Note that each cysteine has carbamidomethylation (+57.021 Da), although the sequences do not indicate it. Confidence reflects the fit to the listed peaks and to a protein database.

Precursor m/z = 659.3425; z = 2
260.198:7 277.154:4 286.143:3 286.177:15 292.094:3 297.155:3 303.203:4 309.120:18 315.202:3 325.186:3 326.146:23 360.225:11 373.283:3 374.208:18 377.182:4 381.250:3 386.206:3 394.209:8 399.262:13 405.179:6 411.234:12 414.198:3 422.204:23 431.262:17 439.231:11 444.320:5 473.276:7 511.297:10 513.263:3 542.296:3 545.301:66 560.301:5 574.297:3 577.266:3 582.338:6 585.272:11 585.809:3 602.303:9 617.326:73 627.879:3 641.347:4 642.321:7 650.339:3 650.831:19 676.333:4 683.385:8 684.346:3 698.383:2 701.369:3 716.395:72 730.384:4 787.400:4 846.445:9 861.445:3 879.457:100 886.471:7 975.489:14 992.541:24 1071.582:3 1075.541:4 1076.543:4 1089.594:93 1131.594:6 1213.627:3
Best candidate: NNPLYVGEAGVGK - confident, 99%
Chemical formula: C58H92N16O19
Calculated mass: 1316.6725 Da
Mass error: -1.5 ppm
Share of listed intensity explained: 78%
Bond coverage: 9 of 12
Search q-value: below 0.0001
Organism: Myxococcus xanthus
Neutral mass: 1316.670 Da
Annotation: y9 (879.457), y11 (1089.594), y7 (617.326), y8 (716.395), y11++ (545.301), y10 (992.541), b4-NH3 (422.204), b3 (326.146), p-NH3++ (650.831), PLY internal (374.208), b3-NH3 (309.120), y5 (431.262), y3-NH3 (286.177), a4 (411.234), b5-NH3 (585.272), y4 (360.225), b4 (439.231), PLYV internal (473.276), y6 (560.301), y3 (303.203), LY internal (277.154), NPL internal (325.186), y11-H2O (1071.582), p-H2O++ (650.339), y9-H2O (861.445), VGE internal (286.143), b6 (701.369), y6-H2O (542.296), y8-H2O (698.383)

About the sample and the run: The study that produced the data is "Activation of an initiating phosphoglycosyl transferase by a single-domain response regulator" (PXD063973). The specimen is from Myxococcus xanthus DK 1622. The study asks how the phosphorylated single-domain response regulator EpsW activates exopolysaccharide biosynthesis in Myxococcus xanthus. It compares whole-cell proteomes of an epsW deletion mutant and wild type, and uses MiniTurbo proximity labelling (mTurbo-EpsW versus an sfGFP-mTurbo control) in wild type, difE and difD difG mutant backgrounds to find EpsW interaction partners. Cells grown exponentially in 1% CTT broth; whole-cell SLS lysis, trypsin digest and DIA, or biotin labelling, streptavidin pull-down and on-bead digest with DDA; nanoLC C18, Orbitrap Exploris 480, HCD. Conditions of this sample: strain: DK1622 background; material: cells. The proteins had been digested by trypsin. Instrument: Orbitrap Exploris 480, HCD.